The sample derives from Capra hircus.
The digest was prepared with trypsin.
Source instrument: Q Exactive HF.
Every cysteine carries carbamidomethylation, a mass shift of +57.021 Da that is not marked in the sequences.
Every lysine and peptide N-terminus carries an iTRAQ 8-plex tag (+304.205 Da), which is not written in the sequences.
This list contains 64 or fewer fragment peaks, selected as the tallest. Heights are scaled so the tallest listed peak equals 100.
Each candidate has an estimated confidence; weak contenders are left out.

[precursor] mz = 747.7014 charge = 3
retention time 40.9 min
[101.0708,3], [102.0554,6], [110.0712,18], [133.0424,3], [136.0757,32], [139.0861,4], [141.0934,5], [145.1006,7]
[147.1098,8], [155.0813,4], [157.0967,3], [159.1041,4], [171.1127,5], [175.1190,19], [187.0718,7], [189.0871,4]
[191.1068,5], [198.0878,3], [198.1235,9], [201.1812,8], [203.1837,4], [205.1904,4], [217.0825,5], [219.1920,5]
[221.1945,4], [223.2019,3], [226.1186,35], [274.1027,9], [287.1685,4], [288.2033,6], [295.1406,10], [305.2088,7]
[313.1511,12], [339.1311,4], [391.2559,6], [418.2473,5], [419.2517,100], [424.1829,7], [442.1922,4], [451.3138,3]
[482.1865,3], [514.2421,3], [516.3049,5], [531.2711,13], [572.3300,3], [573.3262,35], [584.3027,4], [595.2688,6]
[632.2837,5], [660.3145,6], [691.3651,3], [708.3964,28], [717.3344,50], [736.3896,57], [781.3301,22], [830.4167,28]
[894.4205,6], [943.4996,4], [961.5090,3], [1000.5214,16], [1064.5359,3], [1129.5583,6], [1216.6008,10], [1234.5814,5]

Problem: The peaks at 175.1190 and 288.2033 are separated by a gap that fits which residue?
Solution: The gap equals 113.0843 and corresponds to leucine or isoleucine (L/I), which has a residue mass of 113.0841.

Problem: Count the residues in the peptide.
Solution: It contains 17 residues.

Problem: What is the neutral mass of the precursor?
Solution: Result 2240.082 Da; calc: (m/z − 1.00728) × 3.

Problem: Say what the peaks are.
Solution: [(175.1190, "y1"), (288.2033, "y2"), (595.2688, "y4"), (781.3301, "y6"), (894.4205, "y7"), (1064.5359, "y9"), (419.2517, "b1"), (516.3049, "b2"), (573.3262, "b3"), (736.3896, "b4"), (961.5090, "b6"), (1234.5814, "b9"), (531.2711, "y4-CH4SO"), (660.3145, "y5-CH4SO"), (717.3344, "y6-CH4SO"), (830.4167, "y7-CH4SO"), (1000.5214, "y9-CH4SO"), (1129.5583, "y10-CH4SO"), (632.2837, "y11-NH3++"), (943.4996, "b6-H2O"), (1216.6008, "b9-H2O"), (391.2559, "a1"), (708.3964, "a4"), (155.0813, "int. PG"), (171.1127, "int. GL"), (187.0718, "int. EG"), (189.0871, "int. SE-CO"), (198.1235, "int. PQ-CO"), (217.0825, "int. SE"), (226.1186, "int. PQ"), (274.1027, "int. SEG"), (295.1406, "int. PQS-H2O"), (313.1511, "int. PQS"), (442.1922, "int. PQSE"), (101.0708, "Imm-Q"), (102.0554, "Imm-E"), (133.0424, "Imm-C(cam)"), (136.0757, "Imm-Y")]

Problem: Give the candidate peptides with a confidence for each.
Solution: NPGYPQSEGLLGECM[Oxidation]IR, 0.99

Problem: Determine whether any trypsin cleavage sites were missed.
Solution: None were missed.

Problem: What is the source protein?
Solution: Endophilin-A2 (A0A8C2P5J1), residues 119 to 135 (other genes whose proteins hold it: 2).

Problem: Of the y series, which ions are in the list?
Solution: y1, y2, y4, y6, y7 and y9.

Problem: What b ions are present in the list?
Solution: b1, b2, b3, b4, b6 and b9.